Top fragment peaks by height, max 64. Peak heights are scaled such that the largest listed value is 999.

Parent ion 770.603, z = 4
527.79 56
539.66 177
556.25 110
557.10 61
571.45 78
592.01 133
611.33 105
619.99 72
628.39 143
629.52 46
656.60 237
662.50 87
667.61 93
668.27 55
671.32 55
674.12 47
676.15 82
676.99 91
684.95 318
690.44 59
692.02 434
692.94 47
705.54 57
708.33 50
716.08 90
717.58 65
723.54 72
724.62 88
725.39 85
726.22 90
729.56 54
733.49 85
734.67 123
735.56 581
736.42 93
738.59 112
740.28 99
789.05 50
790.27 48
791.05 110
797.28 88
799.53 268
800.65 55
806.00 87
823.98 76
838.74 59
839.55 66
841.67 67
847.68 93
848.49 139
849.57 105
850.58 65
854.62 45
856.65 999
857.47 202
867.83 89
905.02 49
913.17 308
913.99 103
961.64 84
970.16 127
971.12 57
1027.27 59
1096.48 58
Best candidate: unidentified
Observed mass: 3078.383 Da

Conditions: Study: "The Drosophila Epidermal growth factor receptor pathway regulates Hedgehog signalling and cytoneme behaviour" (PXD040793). Species of origin: Drosophila melanogaster. Experimental condition: material: whole larvae; genotype: act-Gal4, Gal80ts > UAS-Ihog-RFP; treatment: RFP-Trap pull-down of Ihog-RFP; time: 18 h transgene expression; extract: RFP-Trap immunoprecipitate. Enzyme: trypsin. The spectra come from LTQ Orbitrap Velos, and fragmentation was by CID. The fragment scans are low resolution (about ±0.5 m/z).